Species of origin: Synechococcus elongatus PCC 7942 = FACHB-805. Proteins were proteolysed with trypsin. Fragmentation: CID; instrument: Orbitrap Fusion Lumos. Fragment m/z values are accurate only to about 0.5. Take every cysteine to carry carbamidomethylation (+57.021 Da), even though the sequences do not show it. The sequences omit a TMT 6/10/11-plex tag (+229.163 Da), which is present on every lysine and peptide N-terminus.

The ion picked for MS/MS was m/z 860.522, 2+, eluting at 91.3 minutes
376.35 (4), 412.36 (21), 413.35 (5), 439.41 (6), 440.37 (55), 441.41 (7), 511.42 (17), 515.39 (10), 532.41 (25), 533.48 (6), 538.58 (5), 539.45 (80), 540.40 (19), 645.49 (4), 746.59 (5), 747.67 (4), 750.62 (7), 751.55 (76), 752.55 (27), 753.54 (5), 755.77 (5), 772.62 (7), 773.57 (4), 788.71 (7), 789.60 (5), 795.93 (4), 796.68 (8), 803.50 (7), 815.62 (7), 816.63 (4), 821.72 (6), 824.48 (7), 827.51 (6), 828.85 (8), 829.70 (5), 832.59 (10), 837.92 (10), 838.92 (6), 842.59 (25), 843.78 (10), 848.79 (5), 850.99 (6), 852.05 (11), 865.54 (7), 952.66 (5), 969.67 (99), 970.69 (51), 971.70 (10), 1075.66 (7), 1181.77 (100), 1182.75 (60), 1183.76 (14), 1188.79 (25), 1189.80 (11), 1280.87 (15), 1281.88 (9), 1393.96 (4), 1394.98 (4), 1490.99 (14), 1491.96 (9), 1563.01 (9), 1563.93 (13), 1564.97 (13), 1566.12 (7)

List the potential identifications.
PIVPDNPIIPFIR
Assignment confidence: 99%
Lower-ranked matches: none

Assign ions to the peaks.
412.36,a2+
440.37,b2+
441.41,b2+ M+1
511.42,a3+
515.39,y4-NH3+
532.41,y4+
533.48,y4+ M+1
539.45,b3+
540.40,b3+ M+1
645.49,y5+
751.55,b5+
752.55,b5+ M+1
865.54,b6+
952.66,y8-NH3+
969.67,y8+
970.69,y8+ M+1
1075.66,b8+
1181.77,y10+
1182.75,y10+ M+1
1188.79,b9+
1189.80,b9+ M+1
1280.87,y11+
1281.88,y11+ M+1
1393.96,y12+
1394.98,y12+ M+1